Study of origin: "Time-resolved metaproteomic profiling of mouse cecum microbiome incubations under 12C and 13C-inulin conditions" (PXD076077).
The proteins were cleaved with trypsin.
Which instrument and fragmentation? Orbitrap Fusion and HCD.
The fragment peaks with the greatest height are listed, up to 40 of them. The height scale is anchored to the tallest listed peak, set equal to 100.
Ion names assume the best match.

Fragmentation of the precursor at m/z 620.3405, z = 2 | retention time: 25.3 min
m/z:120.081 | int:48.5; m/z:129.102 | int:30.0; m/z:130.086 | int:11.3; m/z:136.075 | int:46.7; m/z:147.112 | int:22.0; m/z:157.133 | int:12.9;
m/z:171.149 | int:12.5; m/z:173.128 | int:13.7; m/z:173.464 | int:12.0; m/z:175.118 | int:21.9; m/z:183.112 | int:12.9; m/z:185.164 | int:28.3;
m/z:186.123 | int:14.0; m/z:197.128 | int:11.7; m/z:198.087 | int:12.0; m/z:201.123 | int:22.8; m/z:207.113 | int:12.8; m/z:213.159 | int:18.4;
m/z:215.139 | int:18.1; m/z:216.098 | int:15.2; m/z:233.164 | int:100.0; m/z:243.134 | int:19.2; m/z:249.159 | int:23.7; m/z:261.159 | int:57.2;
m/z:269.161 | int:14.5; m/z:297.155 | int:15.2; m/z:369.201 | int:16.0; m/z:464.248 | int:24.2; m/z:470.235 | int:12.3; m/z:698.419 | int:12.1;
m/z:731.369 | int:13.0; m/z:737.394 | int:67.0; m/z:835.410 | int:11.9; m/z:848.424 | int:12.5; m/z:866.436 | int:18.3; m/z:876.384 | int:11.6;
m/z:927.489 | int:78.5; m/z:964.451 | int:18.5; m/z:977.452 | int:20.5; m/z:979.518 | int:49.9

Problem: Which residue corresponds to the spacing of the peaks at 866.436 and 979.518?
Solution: Subtraction gives 113.082, which matches the residue mass of leucine or isoleucine (L/I) (113.084).

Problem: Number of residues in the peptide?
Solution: Residues: 11.

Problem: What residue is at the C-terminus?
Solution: K = lysine.

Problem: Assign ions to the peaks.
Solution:
147.112,y1
470.235,y4
737.394,y7
369.201,y7²⁺
866.436,y8
979.518,y9
261.159,b2
129.102,y1-H2O
130.086,y1-NH3
848.424,y8-H2O
233.164,a2
215.139,internal-IE-CO
243.134,internal-IE
120.081,immonium F

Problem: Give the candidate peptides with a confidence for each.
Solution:
* FIIEPAVHGEK: secure

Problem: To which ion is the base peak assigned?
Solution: Peak at m/z 233.164, assigned a2: the first 2 residues (FI), charge 1+, minus CO.